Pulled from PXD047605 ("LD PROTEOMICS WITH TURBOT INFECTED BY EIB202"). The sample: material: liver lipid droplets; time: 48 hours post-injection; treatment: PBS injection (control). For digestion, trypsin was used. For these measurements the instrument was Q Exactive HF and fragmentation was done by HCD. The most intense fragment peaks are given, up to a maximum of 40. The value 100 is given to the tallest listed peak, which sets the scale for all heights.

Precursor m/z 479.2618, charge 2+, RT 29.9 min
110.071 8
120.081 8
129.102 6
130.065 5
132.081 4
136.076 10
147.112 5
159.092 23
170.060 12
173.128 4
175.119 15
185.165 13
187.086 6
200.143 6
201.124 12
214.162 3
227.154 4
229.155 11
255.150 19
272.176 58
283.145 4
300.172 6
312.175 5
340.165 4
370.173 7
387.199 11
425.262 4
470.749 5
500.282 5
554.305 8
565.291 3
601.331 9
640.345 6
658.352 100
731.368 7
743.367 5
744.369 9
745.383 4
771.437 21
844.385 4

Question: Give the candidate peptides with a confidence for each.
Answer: WIGTLPDR - secure, 98%

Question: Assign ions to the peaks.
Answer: [(175.119, "y(1)"), (387.199, "y(3)"), (500.282, "y(4)"), (601.331, "y(5)"), (658.352, "y(6)"), (771.437, "y(7)"), (300.172, "b(2)"), (370.173, "y(3)-NH3"), (640.345, "y(6)-H2O"), (272.176, "a(2)"), (470.749, "precursor-NH3^2+"), (159.092, "W immonium")]

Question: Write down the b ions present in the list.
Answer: b2.

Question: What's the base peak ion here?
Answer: Identity of m/z 658.352: y(6) - the last 6 residues (GTLPDR), charge 1+.

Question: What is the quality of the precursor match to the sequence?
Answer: The mass error is +1.1 ppm, as the calculated m/z is 479.2613.

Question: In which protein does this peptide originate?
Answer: Ubiquitin carboxyl-terminal hydrolase CYLD (cyldl, A0A8D3B112), residues 303 to 310; number of other genes with the same peptide: 2.